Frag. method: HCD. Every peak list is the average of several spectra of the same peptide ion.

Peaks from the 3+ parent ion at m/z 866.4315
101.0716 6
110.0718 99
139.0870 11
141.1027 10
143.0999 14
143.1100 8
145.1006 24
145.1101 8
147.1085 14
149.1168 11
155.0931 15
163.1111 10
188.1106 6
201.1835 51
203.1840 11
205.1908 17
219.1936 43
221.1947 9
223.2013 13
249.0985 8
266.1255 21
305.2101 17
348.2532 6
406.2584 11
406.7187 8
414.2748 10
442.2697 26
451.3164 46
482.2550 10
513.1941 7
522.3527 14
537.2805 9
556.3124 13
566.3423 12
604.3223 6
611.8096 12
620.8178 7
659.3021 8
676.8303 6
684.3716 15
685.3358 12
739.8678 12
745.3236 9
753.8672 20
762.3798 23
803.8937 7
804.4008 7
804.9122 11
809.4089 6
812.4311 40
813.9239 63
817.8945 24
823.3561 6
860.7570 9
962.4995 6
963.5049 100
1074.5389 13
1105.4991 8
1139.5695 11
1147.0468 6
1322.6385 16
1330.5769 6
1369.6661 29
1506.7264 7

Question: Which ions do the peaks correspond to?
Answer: [(451.3164, "y1 +K(+304.21)"), (566.3423, "y2 +D"), (963.5049, "y6"), (482.2550, "y6^2+"), (442.2697, "b1 +(+304.21)-H"), (556.3124, "b2 +N"), (684.3716, "b3 +Q"), (812.4311, "b4 +Q"), (406.7187, "b4^2+"), (1139.5695, "b7 +PTE"), (620.8178, "b8^2+ +T"), (1369.6661, "b9 +E"), (685.3358, "b9^2+"), (1506.7264, "b10 +H"), (753.8672, "b10^2+"), (817.8945, "b11^2+ +Q"), (1074.5389, "y7-NH3"), (537.2805, "y7-H2O^2+"), (611.8096, "b8-H2O^2+"), (676.8303, "b9-NH3^2+"), (414.2748, "a1"), (860.7570, "parent-NH3^3+"), (266.1255, "internal HQ"), (513.1941, "internal PGNED"), (101.0716, "imm(Q)"), (110.0718, "imm(H)"), (305.2101, "cleaved tag")]

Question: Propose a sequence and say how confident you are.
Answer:
- (+304.21)-HNQQPTETEHQPGNEDK(+304.21)	0.99